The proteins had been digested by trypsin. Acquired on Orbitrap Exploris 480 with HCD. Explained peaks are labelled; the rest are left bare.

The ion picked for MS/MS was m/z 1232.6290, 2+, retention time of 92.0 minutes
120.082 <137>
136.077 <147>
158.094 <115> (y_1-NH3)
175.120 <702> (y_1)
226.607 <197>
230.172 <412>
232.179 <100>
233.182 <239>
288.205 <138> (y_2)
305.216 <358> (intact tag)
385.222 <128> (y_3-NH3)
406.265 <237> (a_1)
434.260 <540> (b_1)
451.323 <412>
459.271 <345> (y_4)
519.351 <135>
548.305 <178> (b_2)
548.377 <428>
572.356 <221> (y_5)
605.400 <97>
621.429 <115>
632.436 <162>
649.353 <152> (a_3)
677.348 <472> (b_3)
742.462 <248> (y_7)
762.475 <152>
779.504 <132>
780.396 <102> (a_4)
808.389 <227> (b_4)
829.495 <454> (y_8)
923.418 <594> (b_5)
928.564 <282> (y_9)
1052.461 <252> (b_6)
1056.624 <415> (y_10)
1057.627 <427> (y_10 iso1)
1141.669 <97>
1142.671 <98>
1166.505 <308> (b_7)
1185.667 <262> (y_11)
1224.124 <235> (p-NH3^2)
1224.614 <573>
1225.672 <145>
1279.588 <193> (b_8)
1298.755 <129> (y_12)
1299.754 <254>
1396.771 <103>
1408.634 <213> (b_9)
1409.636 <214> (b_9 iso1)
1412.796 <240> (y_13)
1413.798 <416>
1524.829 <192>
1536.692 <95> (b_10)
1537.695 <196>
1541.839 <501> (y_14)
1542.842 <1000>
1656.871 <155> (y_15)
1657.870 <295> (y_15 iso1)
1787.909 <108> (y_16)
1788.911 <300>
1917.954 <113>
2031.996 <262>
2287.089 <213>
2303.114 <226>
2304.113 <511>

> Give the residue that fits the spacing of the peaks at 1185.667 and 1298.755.
A residue mass of 113.084, that of leucine or isoleucine (L/I), matches the observed gap of 113.088.

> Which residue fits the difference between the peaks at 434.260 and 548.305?
Gap of 114.045 observed, consistent with residue mass 114.043 for asparagine (N).

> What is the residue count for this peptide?
Residues: 19.

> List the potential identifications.
[+304.2071]-ENEMDENLEQVSGIIGNLR, confident

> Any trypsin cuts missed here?
It has none.

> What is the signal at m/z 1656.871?
Peak m/z 1656.871 -> y_15: the last 15 residues (DENLEQVSGIIGNLR), charge 1+.

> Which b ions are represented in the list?
b1, b2, b3, b4, b5, b6, b7, b8, b9 and b10.

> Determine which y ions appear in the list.
y1, y2, y4, y5, y7, y8, y9, y10, y11, y12, y13, y14, y15 and y16.